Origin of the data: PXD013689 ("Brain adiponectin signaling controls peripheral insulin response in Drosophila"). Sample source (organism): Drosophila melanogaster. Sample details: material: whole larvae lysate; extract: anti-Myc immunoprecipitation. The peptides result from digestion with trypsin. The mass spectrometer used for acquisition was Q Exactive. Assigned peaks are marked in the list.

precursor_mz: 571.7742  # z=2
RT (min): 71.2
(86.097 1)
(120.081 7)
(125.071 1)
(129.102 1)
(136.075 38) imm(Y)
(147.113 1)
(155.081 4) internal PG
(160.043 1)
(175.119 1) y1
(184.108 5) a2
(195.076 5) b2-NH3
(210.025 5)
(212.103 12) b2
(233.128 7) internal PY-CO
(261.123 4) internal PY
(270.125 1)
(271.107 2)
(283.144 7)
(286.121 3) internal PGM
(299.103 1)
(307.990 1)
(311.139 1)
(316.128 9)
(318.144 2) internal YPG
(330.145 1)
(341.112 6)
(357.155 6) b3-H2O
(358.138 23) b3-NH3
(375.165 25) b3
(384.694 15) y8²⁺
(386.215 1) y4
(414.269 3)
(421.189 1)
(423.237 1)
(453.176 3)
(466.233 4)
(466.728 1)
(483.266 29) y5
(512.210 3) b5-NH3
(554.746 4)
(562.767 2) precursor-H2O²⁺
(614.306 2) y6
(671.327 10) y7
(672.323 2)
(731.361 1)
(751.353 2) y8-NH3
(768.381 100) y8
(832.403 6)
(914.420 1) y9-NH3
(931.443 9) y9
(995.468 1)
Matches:
1) NPYPGMPGPGR (0.99)
Molecular formula: C50H75N15O14S
Monoisotopic mass: 1141.5339 Da
Precursor error: -0.0 ppm
Matched intensity: 80%
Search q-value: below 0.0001
Protein: IGF-II mRNA-binding protein, isoform L (Imp, M9NF14)
Residues: 129-139
Taxon: Drosophila melanogaster
Order taken from the database: N1-P2, G8-G10